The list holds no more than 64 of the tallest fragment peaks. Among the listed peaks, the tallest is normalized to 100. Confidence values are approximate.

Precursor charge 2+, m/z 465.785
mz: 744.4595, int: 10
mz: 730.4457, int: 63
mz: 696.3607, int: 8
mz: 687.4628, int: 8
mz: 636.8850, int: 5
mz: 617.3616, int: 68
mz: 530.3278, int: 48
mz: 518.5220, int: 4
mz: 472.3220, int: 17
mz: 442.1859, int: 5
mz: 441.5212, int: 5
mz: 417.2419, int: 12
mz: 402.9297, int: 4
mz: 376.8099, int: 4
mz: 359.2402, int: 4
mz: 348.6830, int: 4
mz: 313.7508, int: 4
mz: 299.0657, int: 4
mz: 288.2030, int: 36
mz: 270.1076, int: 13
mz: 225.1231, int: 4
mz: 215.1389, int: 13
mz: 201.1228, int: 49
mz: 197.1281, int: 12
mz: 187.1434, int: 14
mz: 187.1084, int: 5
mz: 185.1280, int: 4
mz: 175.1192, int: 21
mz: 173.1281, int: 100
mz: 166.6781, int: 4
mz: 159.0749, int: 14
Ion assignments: 173.13 = a2; 175.12 = y1; 201.12 = b2; 288.20 = y2; 417.24 = y3; 530.33 = y4; 617.36 = y5; 730.45 = y6
Plausible peptides:
  SLLSIELR (prob. 95%)
Mods: none; Molecular formula: C41H75N11O13; Theoretical neutral mass: 929.5546 Da; Bonds covered: 6 of 7; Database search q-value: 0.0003; Residues the ladder does not order: S1-L2

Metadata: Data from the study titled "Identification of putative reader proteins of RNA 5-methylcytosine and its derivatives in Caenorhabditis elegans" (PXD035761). Species: Caenorhabditis elegans. Conditions of this sample: material: whole worm lysate, RNA bait pulldown; time: gravid adult; medium: NGM plates with E. coli HB101. Cleavage enzyme: trypsin. Analysis was carried out on Q Exactive. The peak lists were processed by MaxQuant, which moves fragments of known charge to their 1+ m/z.